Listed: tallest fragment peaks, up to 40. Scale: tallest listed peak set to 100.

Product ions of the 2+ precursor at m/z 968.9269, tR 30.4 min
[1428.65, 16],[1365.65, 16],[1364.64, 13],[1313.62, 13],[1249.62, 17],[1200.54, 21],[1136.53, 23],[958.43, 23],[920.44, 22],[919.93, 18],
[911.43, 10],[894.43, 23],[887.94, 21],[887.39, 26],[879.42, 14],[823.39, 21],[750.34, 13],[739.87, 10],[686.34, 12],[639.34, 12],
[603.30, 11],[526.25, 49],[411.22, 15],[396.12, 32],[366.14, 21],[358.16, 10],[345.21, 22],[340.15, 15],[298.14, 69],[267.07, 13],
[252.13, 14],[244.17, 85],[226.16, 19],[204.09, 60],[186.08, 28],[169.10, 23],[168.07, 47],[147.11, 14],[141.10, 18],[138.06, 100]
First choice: S[Phospho]VELDLNQAHM[Oxidation]EETPK [99%]
Molecular formula: C77H126N21O33PS
Error: +5.5 ppm
Matched intensity: 66%
Bonds covered: 12 of 15
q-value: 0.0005
Protein match: Maternal embryonic leucine zipper kinase (MELK, Q14680)
Protein positions: 505-520
Protein's organism: Homo sapiens
Measured neutral mass: 1935.839 Da
Annotated peaks: {"y2": 244.17, "b3-H3PO4": 298.14, "b5-H3PO4": 526.25, "b3": 396.12, "y7": 887.39, "y10-CH4SO": 1136.53, "b2-H3PO4": 169.10, "y8-CH4SO": 894.43, "y8": 958.43, "y3": 345.21, "precursor-H3PO4++ isotope": 920.44, "y10": 1200.54, "y7-CH4SO": 823.39, "y2-H2O": 226.16, "precursor-H3PO4++": 919.93, "y11-CH4SO": 1249.62, "y12": 1428.65, "y12-CH4SO isotope": 1365.65, "internal ELD-H2O": 340.15, "b4-H3PO4": 411.22, "y1": 147.11, "b2": 267.07, "y11": 1313.62, "y12-CH4SO": 1364.64, "y6": 750.34, "y6-CH4SO": 686.34, "b6-H3PO4": 639.34, "y5": 603.30, "internal ELD": 358.16}

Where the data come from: Organism: Homo sapiens. HA-RelA U2OS lysates; anti-HA magnetic bead IP, RapiGest elution, trypsin digestion, TiO2 phosphopeptide enrichment; nanoLC C18 80 min gradient on Q Exactive HF, DDA top 10. Recorded for this sample: strain: U2OS; material: cells; genotype: stable HA-RelA expression; treatment: etoposide; dose: 50 µM; time: 60 min; medium: DMEM with 10% FBS; extract: anti-HA RelA immunoprecipitation, TiO2 phosphopeptide enrichment. Proteolysis was carried out with trypsin. Fragment spectra were generated by HCD and measured on Q Exactive HF.